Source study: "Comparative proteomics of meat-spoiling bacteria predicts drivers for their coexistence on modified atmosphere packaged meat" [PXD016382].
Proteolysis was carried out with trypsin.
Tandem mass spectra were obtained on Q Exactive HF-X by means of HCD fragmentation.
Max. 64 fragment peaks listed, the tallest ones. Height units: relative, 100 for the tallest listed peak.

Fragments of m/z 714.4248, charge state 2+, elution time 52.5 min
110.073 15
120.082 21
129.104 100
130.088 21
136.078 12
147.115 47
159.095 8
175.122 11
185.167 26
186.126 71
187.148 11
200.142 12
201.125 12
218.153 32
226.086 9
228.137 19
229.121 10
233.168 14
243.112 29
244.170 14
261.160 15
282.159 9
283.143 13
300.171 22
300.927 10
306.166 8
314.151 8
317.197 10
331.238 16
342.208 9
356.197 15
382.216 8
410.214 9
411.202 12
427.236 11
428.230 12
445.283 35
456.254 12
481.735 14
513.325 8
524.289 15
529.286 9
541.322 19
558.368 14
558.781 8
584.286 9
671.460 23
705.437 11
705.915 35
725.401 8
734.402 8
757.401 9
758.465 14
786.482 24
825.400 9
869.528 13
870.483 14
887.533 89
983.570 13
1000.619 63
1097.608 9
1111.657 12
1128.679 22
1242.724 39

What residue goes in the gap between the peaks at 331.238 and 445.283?
The observed gap, 114.045, agrees with the residue mass of asparagine (N), 114.043.

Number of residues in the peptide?
Length: 13 residues.

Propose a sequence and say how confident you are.
1) GKNQLTDLINLAK - firm

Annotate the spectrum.
y(1)	147.12
y(2)	218.15
y(3)	331.24
y(4)	445.28
y(5)	558.37
y(6)	671.46
y(7)	786.48
y(8)	887.53
y(9)	1000.62
y(10)	1128.68
y(11)	1242.72
b(2)	186.13
b(3)	300.17
b(4)	428.23
b(5)	541.32
b(7)	757.40
b(8)	870.48
b(9)	983.57
b(10)	1097.61
y(1)-H2O	129.10
y(1)-NH3	130.09
y(2)-H2O	200.14
y(2)-NH3	201.13
y(8)-H2O	869.53
y(10)-NH3	1111.66
b(3)-H2O	282.16
b(3)-NH3	283.14
b(4)-NH3	411.20
b(5)-NH3	524.29
b(8)-NH3++	427.24
a(5)	513.33
parent-NH3++	705.92
int. IN	228.14
int. DL	229.12
int. NQ	243.11
int. DLI	342.21
int. NQL	356.20
int. DLIN	456.25

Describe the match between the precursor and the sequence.
Since the calculated m/z is 714.4145, the error works out to +14.5 ppm.

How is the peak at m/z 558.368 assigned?
The peak at m/z 558.368 is y(5): the last 5 residues (INLAK), charge 1+.

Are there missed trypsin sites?
Missed cleavage count: 1; located after K2.